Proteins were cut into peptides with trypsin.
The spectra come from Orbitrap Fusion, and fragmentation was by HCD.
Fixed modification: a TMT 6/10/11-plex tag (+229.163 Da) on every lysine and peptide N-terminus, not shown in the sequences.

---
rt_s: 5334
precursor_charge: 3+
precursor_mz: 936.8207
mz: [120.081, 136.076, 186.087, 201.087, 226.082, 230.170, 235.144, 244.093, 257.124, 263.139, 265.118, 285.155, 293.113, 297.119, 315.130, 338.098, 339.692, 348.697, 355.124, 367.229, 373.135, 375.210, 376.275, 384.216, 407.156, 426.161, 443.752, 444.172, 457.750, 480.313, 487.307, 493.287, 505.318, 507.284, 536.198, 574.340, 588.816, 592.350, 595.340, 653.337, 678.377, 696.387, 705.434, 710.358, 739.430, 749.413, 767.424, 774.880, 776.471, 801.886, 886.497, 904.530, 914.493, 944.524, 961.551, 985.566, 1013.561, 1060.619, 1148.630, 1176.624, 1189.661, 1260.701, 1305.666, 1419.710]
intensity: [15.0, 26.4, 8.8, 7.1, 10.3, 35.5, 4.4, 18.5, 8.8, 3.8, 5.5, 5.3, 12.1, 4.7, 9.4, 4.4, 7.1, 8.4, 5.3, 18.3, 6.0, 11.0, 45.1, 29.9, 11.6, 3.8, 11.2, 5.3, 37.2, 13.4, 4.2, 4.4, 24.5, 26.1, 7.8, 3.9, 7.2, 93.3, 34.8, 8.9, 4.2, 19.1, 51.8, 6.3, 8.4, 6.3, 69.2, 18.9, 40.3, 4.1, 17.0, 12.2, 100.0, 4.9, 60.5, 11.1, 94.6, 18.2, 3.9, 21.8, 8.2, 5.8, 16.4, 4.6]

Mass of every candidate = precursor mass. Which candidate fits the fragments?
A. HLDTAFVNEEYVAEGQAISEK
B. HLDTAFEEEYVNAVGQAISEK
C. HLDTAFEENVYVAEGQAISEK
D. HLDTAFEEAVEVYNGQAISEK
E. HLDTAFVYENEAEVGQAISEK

E
b and y ions that find a matching peak: 20 for A, 17 for B, 18 for C, 16 for D and 28 for E.

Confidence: firm
Peak assignments:
- 914.493: b6+
- 1013.561: b7+
- 592.350: y3+
- 767.424: b5+
- 961.551: y7+
- 705.434: y4+
- 376.275: y1+
- 776.471: y5+
- 457.750: b6++
- 230.170: cleaved tag
- 595.340: b3+
- 384.216: b5++
- 136.076: imm(Y)
- 507.284: b7++
- 505.318: y2+
- 1176.624: b8+
- 696.387: b4+
- 774.880: b11++
- 244.093: int(EN)
- 367.229: b1+
- 1060.619: y8+
- 886.497: a6+
- 1305.666: b9+
- 120.081: imm(F)
- 480.313: b2+
- 904.530: y6+
- 293.113: int(YE)
- 407.156: int(YEN)
- 985.566: a7+
- 375.210: b5-H2O++
- 226.082: int(EN-H2O)
- 315.130: int(NEA)
- 653.337: b9++
- 257.124: int(GQA)
- 186.087: int(GQ)
- 348.697: b4++
- 739.430: a5+
- 1189.661: y9+
- 536.198: int(YENE)
- 588.816: b8++
- 339.692: b4-H2O++
- 201.087: int(EA)
- 749.413: b5-H2O+
- 710.358: b10++
- 373.135: int(ENE)
- 1260.701: y10+
- 265.118: int(YE-CO)
- 444.172: int(ENEA)
- 355.124: int(ENE-H2O)
- 285.155: int(VGQ)
- 944.524: y7-NH3+
- 297.119: int(NEA-H2O)
- 1419.710: b10+
- 235.144: int(VY-CO)
- 487.307: y2-H2O+
- 678.377: b4-H2O+
- 801.886: b12-NH3++
- 1148.630: a8+
- 574.340: y3-H2O+
- 263.139: int(VY)